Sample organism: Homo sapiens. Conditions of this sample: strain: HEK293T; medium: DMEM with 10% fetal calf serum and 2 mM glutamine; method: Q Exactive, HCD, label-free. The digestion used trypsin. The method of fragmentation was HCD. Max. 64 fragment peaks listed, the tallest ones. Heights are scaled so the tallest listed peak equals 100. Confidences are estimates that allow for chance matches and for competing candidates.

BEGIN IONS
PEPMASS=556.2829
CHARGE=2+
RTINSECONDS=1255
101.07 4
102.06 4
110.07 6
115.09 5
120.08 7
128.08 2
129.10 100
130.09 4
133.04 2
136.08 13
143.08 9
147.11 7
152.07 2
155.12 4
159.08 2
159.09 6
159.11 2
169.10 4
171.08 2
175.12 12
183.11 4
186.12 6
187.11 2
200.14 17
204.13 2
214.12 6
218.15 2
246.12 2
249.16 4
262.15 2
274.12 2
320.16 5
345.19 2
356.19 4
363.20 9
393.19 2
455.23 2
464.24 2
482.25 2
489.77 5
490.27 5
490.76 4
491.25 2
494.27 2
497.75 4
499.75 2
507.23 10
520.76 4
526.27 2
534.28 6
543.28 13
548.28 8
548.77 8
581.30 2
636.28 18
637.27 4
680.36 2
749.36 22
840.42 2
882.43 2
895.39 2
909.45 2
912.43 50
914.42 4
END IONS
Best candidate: AKYIENMSR
Confidence: 0.99
Elemental formula: C47H78N14O15S
Monoisotopic mass: 1110.5492 Da
Precursor mass error: +1.9 ppm
Matched intensity: 37%
Cleavages seen: 8 of 8
Peak labels: {"Imm-E": 102.06, "Imm-Y": 136.08, "y1": 175.12, "b2-NH3": 183.11, "b2": 200.14, "y2": 262.15, "b3-H2O": 345.19, "b3": 363.20, "y3": 393.19, "y4": 507.23, "y8++": 520.76, "y5": 636.28, "y6": 749.36, "y7": 912.43}